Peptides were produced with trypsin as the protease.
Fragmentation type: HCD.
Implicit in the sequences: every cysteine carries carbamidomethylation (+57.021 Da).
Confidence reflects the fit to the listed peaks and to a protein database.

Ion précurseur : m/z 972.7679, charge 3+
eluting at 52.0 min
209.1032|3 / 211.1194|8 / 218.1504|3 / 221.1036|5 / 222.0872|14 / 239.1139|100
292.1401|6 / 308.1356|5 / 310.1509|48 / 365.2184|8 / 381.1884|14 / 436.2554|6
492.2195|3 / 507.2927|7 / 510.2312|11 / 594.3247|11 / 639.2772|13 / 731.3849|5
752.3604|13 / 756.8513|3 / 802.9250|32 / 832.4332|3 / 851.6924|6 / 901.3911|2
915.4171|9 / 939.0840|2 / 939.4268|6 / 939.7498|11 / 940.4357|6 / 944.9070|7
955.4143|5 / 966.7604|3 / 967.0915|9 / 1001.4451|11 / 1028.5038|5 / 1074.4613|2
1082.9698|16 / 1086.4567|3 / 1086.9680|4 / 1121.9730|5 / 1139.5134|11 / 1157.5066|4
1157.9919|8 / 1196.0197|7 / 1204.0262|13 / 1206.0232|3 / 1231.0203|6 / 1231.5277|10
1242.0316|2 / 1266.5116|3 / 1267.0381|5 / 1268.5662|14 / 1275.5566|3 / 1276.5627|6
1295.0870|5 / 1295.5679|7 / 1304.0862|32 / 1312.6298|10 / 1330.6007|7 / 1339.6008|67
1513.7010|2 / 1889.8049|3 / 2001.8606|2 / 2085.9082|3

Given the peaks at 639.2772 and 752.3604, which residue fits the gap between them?
The separation is 113.0832, consistent with leucine or isoleucine (L/I) at residue mass 113.0841.

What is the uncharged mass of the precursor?
Take the m/z, subtract 1.00728, multiply what remains by 3, and you get 2915.282 Da.

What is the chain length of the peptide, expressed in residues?
25 amino acid residues.

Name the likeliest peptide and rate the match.
THAAEELYLCSECGRCFTHSAAFAK (confidence 0.99)

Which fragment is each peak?
mz,ion
218.15,y2 +AK
365.22,y3 +F
436.26,y4 +A
507.29,y5 +A
594.32,y6 +S
731.38,y7 +H
832.43,y8 +T
1139.51,y10 +CF
756.85,y13++ +CGR
944.91,y16++ +CSE
2001.86,y17 +L
1001.45,y17++
1082.97,y18++ +Y
1204.03,y20++ +EL
1268.57,y21++ +E
1304.09,y22++ +A
1339.60,y23++ +A
939.08,y24+++ +H
239.11,b2 +TH
310.15,b3 +A
381.19,b4 +A
510.23,b5 +E
639.28,b6 +E
752.36,b7 +L
915.42,b8 +Y
1028.50,b9 +L
1275.56,b11 +CS
1276.56,b22++
1074.46,y18-NH3++
1295.09,y22-H2O++
1295.57,y22-NH3++
1330.60,y23-H2O++
221.10,b2-H2O
292.14,b3-H2O
492.22,b5-H2O
211.12,a2
966.76,precursor-H2O+++
967.09,precursor-NH3+++
209.10,internal HA
939.43,y24+++ M+1